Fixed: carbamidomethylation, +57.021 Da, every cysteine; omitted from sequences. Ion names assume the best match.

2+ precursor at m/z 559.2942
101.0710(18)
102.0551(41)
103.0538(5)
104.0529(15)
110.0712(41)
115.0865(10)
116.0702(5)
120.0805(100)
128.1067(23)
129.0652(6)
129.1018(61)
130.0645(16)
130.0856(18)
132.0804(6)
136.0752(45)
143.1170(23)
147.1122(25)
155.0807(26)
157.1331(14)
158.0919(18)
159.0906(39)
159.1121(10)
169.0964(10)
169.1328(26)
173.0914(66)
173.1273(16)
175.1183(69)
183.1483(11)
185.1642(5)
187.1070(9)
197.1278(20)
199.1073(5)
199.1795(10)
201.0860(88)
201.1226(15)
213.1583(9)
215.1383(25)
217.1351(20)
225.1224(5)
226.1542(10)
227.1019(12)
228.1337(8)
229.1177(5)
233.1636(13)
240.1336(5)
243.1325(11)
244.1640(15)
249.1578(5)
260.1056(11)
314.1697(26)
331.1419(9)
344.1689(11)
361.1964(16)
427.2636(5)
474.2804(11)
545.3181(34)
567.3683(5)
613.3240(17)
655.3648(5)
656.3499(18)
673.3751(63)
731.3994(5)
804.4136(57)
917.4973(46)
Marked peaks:
  175.1183 y1 +R
  361.1964 y2 +W
  474.2804 y3 +L
  545.3181 y4 +A
  673.3751 y5 +Q
  804.4136 y6 +M
  917.4973 y7 +L
  201.0860 b2 +AE
  314.1697 b3 +L
  158.0919 y1-NH3
  344.1689 y2-NH3
  656.3499 y5-NH3
  173.0914 a2
  215.1383 int(EL-CO)
  225.1224 int(EL-H2O)
  243.1325 int(EL)
  260.1056 int(MQ)
  331.1419 int(MQA)
  101.0710 imm. Q
  102.0551 imm. E
  104.0529 imm. M
  159.0906 imm. W
Suggested sequence: AELMQALWR
Estimated confidence: 99%
Modified residues: none | Cleavages seen: 7 of 8 | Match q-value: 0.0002 | Protein's organism: Homo sapiens

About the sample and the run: Species: Homo sapiens. Proteins were digested with trypsin. Acquisition: HCD on Q Exactive.